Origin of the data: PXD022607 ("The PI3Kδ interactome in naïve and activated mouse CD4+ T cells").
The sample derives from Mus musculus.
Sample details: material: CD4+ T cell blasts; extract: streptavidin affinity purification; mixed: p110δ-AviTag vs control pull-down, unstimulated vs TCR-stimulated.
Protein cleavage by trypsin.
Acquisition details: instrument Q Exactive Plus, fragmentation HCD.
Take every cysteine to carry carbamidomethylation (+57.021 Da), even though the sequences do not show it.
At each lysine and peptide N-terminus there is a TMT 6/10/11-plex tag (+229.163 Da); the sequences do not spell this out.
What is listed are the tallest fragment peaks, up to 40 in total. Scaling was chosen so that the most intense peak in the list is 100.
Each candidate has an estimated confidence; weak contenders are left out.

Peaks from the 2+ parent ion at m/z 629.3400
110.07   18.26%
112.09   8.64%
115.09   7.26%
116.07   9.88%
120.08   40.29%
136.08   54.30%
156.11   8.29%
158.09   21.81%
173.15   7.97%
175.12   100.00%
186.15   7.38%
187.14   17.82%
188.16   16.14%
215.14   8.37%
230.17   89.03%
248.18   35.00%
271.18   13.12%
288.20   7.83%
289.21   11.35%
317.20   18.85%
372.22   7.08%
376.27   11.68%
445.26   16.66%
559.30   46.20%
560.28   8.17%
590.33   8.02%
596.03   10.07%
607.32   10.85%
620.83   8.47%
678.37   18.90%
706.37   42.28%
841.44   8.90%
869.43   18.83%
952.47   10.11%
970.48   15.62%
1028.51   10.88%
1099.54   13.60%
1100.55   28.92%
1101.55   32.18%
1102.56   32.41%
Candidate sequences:
#1 SQNFYTLR (prob. 0.99)
Mods: only the fixed ones | Molecular formula: C54[13C]4H89N14[15N]O16 | Theoretical neutral mass: 1256.6716 Da | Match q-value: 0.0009 | Residues the ladder does not order: none
What each peak is:
| m/z | ion |
|---|---|
| 175.12 | y1 |
| 230.17 | cleaved tag |
| 136.08 | immonium Y |
| 559.30 | b3 |
| 706.37 | b4 |
| 120.08 | immonium F |
| 158.09 | y1-NH3 |
| 678.37 | a4 |
| 317.20 | b1 |
| 869.43 | b5 |
| 187.14 | int(TL-CO) |
| 445.26 | b2 |
| 970.48 | b6 |
| 271.18 | y2-NH3 |
| 289.21 | a1 |
| 952.47 | b6-H2O |
| 841.44 | a5 |
| 112.09 | immonium R-NH3 |
| 620.83 | precursor-NH3^2 |
| 215.14 | int(TL) |
| 288.20 | y2 |
| 372.22 | y3-NH3 |